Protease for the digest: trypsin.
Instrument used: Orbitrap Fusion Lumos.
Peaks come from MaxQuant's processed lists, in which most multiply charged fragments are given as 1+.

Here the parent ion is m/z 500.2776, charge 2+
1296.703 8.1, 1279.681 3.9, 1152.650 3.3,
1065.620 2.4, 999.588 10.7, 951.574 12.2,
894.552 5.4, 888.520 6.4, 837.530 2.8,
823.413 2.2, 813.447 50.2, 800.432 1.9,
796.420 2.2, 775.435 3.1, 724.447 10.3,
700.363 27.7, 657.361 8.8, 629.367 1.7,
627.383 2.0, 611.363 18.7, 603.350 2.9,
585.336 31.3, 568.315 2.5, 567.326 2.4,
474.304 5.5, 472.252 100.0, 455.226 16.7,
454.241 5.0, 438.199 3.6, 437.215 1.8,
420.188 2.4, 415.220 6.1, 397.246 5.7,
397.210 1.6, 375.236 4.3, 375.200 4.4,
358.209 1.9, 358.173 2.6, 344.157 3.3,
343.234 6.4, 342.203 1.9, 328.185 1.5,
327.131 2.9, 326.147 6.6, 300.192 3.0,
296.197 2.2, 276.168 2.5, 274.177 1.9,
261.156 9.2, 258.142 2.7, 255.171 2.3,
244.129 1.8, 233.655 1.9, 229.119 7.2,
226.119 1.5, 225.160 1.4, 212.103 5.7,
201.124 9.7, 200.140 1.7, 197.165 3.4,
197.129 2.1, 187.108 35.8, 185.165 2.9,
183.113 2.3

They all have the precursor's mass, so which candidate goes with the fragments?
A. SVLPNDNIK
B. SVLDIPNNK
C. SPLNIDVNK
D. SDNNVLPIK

B. b and y ions matched to peaks: 5 for A, 9 for B, 1 for C and 0 for D.

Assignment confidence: 0.99
Ion assignments: 472.252 = y4; 813.447 = y7; 187.108 = b2; 585.336 = y5; 700.363 = y6; 455.226 = y4-NH3; 201.124 = LD-CO internal; 261.156 = y2; 229.119 = LD internal; 326.147 = PNN internal; 415.220 = b4; 212.103 = PN internal; 454.241 = y4-H2O; 375.200 = y3; 300.192 = b3; 358.173 = y3-NH3; 568.315 = y5-NH3; 796.420 = y7-NH3; 342.203 = LDI internal; 244.129 = y2-NH3; 397.210 = b4-H2O; 328.185 = VLD internal